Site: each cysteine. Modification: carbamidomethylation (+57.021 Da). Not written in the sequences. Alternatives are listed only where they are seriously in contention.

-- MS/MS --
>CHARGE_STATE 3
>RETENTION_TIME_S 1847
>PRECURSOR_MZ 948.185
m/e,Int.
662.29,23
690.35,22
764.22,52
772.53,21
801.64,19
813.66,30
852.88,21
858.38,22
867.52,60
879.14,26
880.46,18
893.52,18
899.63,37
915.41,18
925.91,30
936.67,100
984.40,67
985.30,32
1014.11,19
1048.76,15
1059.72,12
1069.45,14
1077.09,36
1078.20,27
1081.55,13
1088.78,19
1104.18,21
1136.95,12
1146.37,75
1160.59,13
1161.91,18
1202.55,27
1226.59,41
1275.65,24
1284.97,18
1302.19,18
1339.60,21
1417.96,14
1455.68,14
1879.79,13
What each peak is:
1059.72 → y(9)
1160.59 → y(10)
879.14 → y(16)(2+)
984.40 → y(18)(2+)
1048.76 → y(19)(2+)
1077.09 → y(20)(2+)
764.22 → y(21)(3+)
867.52 → y(23)(3+)
690.35 → b(5)
1284.97 → b(23)(2+)
899.63 → b(24)(3+)
858.38 → b(7)-H2O
1275.65 → b(23)-H2O(2+)
662.29 → a(5)
1226.59 → b(22)-H2O(2+) or b(22)-NH3(2+)
Ranked matches: {"EIYFHGEPIPVTVTVTNNTEKVVKK": 0.90}
Modifications: none
Formula: C130H208N32O39
Matched intensity: 43%
Backbone bonds with an ion: 10 of 24
Observed mass: 2841.533 Da
Order not fixed by the main ion series: E1-I2, Y3-F4, P8-I9, P10-V15, N17-V23

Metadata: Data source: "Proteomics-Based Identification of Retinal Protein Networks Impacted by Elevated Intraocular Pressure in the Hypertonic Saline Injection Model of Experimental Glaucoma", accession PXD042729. Taxon: Rattus norvegicus. Sample conditions: strain: Brown Norway; material: retina; health: ocular hypertension; treatment: hypertonic saline episcleral vein injection; time: 3 weeks after ocular hypertension. Protease used: trypsin. Acquisition was done on LTQ Orbitrap Velos. Fragment masses are of low resolution, good to about 0.5 m/z.